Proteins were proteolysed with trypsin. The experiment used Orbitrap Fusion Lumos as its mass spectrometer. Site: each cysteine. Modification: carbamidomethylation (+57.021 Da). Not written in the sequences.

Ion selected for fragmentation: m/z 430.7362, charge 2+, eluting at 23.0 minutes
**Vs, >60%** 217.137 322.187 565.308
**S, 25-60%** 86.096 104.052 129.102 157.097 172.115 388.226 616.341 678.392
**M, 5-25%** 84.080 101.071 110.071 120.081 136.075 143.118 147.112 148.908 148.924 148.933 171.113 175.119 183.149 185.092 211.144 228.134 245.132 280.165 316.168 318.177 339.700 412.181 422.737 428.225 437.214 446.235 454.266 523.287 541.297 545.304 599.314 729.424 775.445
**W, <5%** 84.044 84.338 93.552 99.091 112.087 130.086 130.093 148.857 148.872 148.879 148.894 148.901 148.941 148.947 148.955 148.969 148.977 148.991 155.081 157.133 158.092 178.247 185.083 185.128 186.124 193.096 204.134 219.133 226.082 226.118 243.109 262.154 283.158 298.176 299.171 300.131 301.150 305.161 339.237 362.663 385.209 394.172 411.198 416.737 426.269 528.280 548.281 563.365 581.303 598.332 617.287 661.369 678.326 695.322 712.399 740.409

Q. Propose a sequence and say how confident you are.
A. {"MLAVQNGK": "99%"}

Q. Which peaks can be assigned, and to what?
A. 147.112 = y1; 204.134 = y2; 318.177 = y3; 446.235 = y4; 545.304 = y5; 616.341 = y6; 729.424 = y7; 245.132 = b2; 316.168 = b3; 129.102 = y1-H2O; 130.086 = y1-NH3; 186.124 = y2-H2O; 301.150 = y3-NH3; 428.225 = y4-H2O; 528.280 = y5-NH3; 599.314 = y6-NH3; 712.399 = y7-NH3; 217.137 = a2; 299.171 = internal AVQ; 300.131 = internal QNG; 84.044 = imm. Q-NH3; 84.080 = imm. K-NH3; 86.096 = imm. L/I; 101.071 = imm. Q; 104.052 = imm. M